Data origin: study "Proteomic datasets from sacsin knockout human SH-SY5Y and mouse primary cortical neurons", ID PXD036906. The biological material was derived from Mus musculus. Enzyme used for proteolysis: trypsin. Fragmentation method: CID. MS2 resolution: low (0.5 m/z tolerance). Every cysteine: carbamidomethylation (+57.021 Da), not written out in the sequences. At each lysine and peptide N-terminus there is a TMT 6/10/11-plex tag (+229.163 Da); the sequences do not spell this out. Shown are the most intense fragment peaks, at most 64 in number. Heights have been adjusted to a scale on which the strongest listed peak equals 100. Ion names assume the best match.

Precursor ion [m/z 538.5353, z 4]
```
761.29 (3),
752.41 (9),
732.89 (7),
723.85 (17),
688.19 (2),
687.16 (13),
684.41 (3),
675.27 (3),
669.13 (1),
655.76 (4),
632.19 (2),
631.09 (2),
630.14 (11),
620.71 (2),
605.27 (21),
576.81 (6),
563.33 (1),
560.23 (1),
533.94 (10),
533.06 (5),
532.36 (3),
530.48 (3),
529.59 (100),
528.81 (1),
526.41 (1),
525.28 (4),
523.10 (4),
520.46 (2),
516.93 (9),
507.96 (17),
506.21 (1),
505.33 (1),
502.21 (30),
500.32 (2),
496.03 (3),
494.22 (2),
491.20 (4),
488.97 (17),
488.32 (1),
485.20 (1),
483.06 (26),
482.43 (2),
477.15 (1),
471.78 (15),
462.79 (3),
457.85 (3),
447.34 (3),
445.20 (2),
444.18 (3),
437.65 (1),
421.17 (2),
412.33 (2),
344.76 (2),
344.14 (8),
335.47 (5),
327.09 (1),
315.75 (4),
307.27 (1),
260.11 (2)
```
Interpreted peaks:
mz,ion
576.81,y8(2+)
605.27,y9(2+) +G
655.76,y10(2+) +T
684.41,y11(2+) +G
732.89,y12(2+) +P
488.97,y12(3+)
761.29,y13(2+) +G
507.96,y13(3+)
502.21,b3 +SQG
630.14,b4 +Q
687.16,b5 +G
471.78,b8(2+) +PGT
723.85,y12-H2O(2+)
533.94,precursor-H2O(4+)
631.09,b4 13C
688.19,b5 13C
What it could be:
- SQGQGPGTGSGDTYRPK (very strong, 99%)
Modifications: only the fixed ones
Calculated monoisotopic mass: 2150.1122 Da
Species: Mus musculus
Neutral mass: 2150.112 Da